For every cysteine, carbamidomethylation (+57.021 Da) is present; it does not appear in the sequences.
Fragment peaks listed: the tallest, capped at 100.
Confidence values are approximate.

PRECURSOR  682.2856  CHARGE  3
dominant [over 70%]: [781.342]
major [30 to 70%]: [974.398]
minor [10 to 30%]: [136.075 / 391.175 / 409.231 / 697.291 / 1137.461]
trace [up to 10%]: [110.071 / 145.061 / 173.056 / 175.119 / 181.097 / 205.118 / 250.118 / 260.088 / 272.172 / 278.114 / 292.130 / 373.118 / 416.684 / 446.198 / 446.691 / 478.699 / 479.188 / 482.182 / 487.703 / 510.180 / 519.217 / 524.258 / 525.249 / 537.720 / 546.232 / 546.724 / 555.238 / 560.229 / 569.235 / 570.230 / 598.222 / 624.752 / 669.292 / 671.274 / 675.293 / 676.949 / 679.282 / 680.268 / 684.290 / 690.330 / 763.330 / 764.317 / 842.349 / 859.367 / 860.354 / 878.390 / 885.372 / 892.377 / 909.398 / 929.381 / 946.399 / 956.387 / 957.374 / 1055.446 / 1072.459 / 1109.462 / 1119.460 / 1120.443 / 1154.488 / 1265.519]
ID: unidentified

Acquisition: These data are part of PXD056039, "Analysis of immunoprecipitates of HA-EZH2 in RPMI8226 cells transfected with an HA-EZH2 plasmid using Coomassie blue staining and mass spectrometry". Taxonomy: Homo sapiens. Sample details: strain: RPMI8226; material: myeloma cell line immunoprecipitate; genotype: transfected with HA-EZH2 plasmid; treatment: anti-HA immunoprecipitation (bait HA-EZH2); extract: anti-HA immunoprecipitate, SDS-PAGE gel band, trypsin digest. The digest was prepared with trypsin. How were the spectra acquired? On LTQ Orbitrap, using HCD.